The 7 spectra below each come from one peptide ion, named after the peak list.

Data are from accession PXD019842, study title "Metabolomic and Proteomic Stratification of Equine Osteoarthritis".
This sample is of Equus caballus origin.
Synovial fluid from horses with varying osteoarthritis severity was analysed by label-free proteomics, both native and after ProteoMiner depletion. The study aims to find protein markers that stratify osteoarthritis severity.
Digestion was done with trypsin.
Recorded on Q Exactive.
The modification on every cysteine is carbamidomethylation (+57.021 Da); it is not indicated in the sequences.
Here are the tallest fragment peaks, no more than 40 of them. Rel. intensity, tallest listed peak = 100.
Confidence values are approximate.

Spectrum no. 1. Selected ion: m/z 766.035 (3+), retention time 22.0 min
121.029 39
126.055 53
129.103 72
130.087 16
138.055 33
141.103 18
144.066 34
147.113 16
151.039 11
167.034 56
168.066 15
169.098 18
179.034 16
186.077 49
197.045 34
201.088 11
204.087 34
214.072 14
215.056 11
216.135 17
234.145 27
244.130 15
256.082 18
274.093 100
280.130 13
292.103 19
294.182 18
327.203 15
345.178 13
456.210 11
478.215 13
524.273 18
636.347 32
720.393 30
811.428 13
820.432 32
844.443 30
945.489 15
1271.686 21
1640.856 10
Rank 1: EAPAPTKTPVAVDESK, carrying O-linked sugar of composition HexNAc1Hex1NeuAc1 (+656.228 Da) at an undetermined site (prob. 90%)
Precursor neutral mass: 2295.083 Da
Annotated peaks:
147.113  y1+
234.145  y2+
478.215  y4+
844.443  y8+
945.489  y9+
1271.686  y12+
636.347  y12++
720.393  y14++
201.088  b2+
129.103  y1-H2O+
130.087  y1-NH3+
216.135  y2-H2O+
345.178  y3-H2O+
280.130  b3-H2O+
138.055  HexNAc fragment
144.066  HexNAc fragment
168.066  HexNAc-2H2O
186.077  HexNAc-H2O
204.087  HexNAc
274.093  NeuAc-H2O
292.103  NeuAc
820.432  Y0++
141.103  internal-AP-CO
169.098  internal-AP
327.203  internal-PTK

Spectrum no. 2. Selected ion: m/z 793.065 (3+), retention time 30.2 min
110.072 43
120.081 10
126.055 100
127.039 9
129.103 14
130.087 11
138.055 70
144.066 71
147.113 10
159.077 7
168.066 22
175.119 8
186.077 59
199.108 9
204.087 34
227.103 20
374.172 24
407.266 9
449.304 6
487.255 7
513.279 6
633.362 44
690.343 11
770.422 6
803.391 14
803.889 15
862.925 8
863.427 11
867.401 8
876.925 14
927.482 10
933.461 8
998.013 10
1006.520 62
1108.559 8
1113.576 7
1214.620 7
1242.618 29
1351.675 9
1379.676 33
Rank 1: ASPTRPSSMVVEHPEFLK + O-linked sugar of composition HexNAc1Hex1 (+365.132 Da) (site open) (prob. 90%)
Precursor neutral mass: 2376.173 Da
Annotated peaks:
147.113  y1+
407.266  y3+
633.362  y5+
770.422  y6+
927.482  y16++
159.077  b2+
513.279  b5+
1113.576  b11+
1242.618  b12+
1379.676  b13+
690.343  b13++
803.391  b15++
876.925  b16++
933.461  b17++
129.103  y1-H2O+
130.087  y1-NH3+
1214.620  a12+
1351.675  a13+
138.055  HexNAc fragment
144.066  HexNAc fragment
168.066  HexNAc-2H2O
186.077  HexNAc-H2O
204.087  HexNAc
1006.520  Y0++
199.108  internal-PT
227.103  internal-PE
374.172  internal-PEF
487.255  internal-PEFL
110.072  H immonium
120.081  F immonium
803.889  b15++ 13C

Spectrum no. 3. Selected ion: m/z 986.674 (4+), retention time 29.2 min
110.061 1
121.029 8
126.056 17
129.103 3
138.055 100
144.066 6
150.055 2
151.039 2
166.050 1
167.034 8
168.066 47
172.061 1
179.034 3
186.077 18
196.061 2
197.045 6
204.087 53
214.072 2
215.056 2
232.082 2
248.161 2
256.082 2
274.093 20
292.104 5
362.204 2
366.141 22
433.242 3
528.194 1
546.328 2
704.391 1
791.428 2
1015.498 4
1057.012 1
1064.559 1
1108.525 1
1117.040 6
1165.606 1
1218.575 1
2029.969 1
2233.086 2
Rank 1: VKDFN[+1913.6770]CTTSSVSSALANTK (prob. 90%)
Share of listed intensity explained: 83% | Bonds covered: 8 of 18 | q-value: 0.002 | Protein: Histidine-rich glycoprotein (hrg, A0A915VF08) | Protein's organism: Equus caballus | Precursor neutral mass: 3942.667 Da
Annotated peaks:
248.161  y2+
362.204  y3+
433.242  y4+
546.328  y5+
704.391  y7+
791.428  y8+
1064.559  y11+
1165.606  y12+
129.103  y1-H2O+
138.055  HexNAc fragment
144.066  HexNAc fragment
168.066  HexNAc-2H2O
186.077  HexNAc-H2O
204.087  HexNAc
274.093  NeuAc-H2O
292.104  NeuAc
366.141  HexHexNAc
528.194  Hex2HexNAc
1015.498  Y0++
1117.040  Y1++
1218.575  Y2++
2233.086  Y1+

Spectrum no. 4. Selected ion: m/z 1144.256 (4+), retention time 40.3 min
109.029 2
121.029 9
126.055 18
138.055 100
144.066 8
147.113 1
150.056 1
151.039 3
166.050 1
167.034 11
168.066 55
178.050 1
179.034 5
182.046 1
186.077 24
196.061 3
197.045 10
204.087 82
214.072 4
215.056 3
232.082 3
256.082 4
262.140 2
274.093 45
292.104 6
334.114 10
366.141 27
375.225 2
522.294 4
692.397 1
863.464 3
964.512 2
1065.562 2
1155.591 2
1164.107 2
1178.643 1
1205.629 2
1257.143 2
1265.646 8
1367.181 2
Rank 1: VLN[+2245.7990]HSDNQLQLTTGNGLFIDK with an M+1 precursor (prob. 90%)
Share of listed intensity explained: 80% | Bonds covered: 9 of 20 | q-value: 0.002 | Precursor neutral mass: 4572.995 Da (M+1 peak)
Annotated peaks:
147.113  y1+
262.140  y2+
375.225  y3+
522.294  y4+
692.397  y6+
863.464  y8+
964.512  y9+
1065.562  y10+
1178.643  y11+
138.055  HexNAc fragment
144.066  HexNAc fragment
168.066  HexNAc-2H2O
186.077  HexNAc-H2O
204.087  HexNAc
274.093  NeuAc-H2O
292.104  NeuAc
366.141  HexHexNAc
1164.107  Y0++
1265.646  Y1++
1367.181  Y2++

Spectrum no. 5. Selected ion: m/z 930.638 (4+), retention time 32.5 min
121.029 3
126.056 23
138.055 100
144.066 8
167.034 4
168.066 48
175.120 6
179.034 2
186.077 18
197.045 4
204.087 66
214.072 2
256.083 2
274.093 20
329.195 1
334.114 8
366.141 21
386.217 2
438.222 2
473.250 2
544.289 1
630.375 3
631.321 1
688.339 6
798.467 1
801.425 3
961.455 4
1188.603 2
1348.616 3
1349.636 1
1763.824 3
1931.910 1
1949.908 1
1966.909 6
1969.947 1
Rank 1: NSTLCNLCIGSASGPGR plus an N-glycan near 1956 Da; its composition is open (prob. 90%)
Precursor neutral mass: 3718.523 Da
Annotated peaks:
175.120  y1+
329.195  y3+
386.217  y4+
473.250  y5+
544.289  y6+
631.321  y7+
688.339  y8+
801.425  y9+
961.455  y10+
1348.616  y13+
138.055  HexNAc fragment
144.066  HexNAc fragment
168.066  HexNAc-2H2O
186.077  HexNAc-H2O
204.087  HexNAc
366.141  HexHexNAc
1763.824  Y0+
1966.909  Y1+

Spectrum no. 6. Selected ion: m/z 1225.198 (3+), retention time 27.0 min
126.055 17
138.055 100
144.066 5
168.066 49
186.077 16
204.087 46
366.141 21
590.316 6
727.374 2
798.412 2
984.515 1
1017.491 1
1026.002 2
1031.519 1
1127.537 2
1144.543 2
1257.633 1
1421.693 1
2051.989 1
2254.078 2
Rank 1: SSLN[+1622.5816]QTYICSVAHPASSTK (prob. 90%)
Share of listed intensity explained: 92% | Bonds covered: 6 of 18 | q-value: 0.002 | Protein: Immunoglobulin heavy constant mu (IGHM, H9GZQ9) | Protein's organism: Equus caballus | Precursor neutral mass: 3672.572 Da
Annotated peaks:
590.316  y6+
727.374  y7+
798.412  y8+
984.515  y10+
1144.543  y11+
1257.633  y12+
138.055  HexNAc fragment
144.066  HexNAc fragment
168.066  HexNAc-2H2O
186.077  HexNAc-H2O
204.087  HexNAc
366.141  HexHexNAc
1026.002  Y0++
2254.078  Y1+

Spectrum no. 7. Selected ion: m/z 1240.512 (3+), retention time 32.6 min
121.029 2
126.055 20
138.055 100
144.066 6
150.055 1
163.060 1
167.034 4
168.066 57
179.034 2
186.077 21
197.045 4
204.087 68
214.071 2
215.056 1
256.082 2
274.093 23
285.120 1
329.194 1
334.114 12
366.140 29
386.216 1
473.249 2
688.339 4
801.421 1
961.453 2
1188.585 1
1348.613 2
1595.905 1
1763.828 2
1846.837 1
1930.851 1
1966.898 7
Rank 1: NSTLCNLCIGSASGPGR, glycosylated (about 1956 Da of glycan, composition uncertain) (prob. 90%)
Precursor neutral mass: 3718.514 Da
Annotated peaks:
329.194  y3+
386.216  y4+
473.249  y5+
688.339  y8+
801.421  y9+
961.453  y10+
1188.585  y12+
1348.613  y13+
285.120  b3-H2O+
138.055  HexNAc fragment
144.066  HexNAc fragment
168.066  HexNAc-2H2O
186.077  HexNAc-H2O
204.087  HexNAc
366.140  HexHexNAc
1763.828  Y0+
1966.898  Y1+